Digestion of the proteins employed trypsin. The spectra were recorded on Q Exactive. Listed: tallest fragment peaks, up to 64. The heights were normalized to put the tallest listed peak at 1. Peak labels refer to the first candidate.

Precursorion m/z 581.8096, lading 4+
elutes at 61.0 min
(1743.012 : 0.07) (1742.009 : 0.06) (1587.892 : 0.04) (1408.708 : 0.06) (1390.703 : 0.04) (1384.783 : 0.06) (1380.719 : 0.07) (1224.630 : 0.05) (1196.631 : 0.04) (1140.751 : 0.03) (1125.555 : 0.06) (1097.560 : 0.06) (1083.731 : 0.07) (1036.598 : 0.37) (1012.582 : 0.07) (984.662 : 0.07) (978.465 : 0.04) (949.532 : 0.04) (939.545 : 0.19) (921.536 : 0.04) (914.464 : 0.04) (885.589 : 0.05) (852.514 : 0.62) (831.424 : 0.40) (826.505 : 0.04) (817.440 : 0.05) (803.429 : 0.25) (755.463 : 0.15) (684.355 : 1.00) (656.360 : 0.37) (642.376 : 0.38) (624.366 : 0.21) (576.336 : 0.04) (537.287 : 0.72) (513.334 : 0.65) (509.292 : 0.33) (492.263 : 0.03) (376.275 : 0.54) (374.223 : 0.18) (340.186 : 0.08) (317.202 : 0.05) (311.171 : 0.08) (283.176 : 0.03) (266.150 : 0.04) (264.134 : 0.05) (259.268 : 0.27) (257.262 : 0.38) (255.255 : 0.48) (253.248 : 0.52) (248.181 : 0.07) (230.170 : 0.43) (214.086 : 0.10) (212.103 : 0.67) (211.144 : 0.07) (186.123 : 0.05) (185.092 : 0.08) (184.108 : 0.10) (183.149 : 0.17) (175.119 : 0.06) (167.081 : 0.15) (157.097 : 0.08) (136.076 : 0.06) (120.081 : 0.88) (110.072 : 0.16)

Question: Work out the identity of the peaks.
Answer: 376.275 is y1, 513.334 is y2, 642.376 is y3, 755.463 is y4, 852.514 is y5, 939.545 is y6, 1036.598 is y7, 317.202 is b1, 374.223 is b2, 537.287 is b3, 684.355 is b4, 831.424 is b5, 978.465 is b6, 624.366 is y3-18, 921.536 is y6-18, 914.464 is b6-64, 1125.555 is b8-64, 1224.630 is b9-64, 1408.708 is b11-64, 509.292 is a3, 656.360 is a4, 803.429 is a5, 157.097 is PS-28 internal, 167.081 is PS-18 internal, 183.149 is PI-28 internal, 184.108 is PN-28 internal, 185.092 is PS internal, 211.144 is PI internal, 212.103 is PN internal, 311.171 is PNV internal, 340.186 is PIE internal, 110.072 is Imm-H, 120.081 is Imm-F, 136.076 is Imm-Y, 230.170 is whole tag

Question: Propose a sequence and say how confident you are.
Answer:
#1 (+229.16)-SGYFFM(+15.99)PNVPSPIEHK(+229.16)	confident, 99%

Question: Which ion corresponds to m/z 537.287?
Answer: Peak m/z 537.287 -> b3: the first 3 residues (SGY), charge 1+.